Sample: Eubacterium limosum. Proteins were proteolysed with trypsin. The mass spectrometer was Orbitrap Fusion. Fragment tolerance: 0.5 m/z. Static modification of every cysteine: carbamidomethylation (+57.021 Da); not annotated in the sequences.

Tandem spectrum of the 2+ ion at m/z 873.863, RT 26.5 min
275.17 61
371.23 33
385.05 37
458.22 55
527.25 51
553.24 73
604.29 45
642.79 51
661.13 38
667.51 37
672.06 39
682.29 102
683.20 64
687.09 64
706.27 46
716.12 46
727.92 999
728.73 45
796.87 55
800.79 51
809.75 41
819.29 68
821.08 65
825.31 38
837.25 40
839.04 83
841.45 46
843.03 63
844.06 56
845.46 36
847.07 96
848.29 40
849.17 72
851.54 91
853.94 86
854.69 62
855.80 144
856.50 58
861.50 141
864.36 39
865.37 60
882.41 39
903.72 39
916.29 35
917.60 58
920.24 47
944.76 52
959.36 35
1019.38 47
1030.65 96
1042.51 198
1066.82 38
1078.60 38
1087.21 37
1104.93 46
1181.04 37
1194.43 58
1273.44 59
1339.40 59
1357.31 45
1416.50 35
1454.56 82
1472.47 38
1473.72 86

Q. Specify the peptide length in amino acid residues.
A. A total of 14 residues.

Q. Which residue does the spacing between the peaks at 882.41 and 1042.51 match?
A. Subtraction gives 160.10, which matches the residue mass of cysteine (C) with carbamidomethylation (160.03).

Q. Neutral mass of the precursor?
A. M = (m/z − 1.00728) × 2 = 1745.711 Da.

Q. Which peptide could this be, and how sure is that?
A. EYPDAECSLEYDQK (0.99)

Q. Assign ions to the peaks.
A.
553.24 y4
682.29 y5
727.92 y12++
837.25 a7
864.36 y7-H2O
882.41 y7
1042.51 y8
1194.43 b10
1454.56 y12
1472.47 b12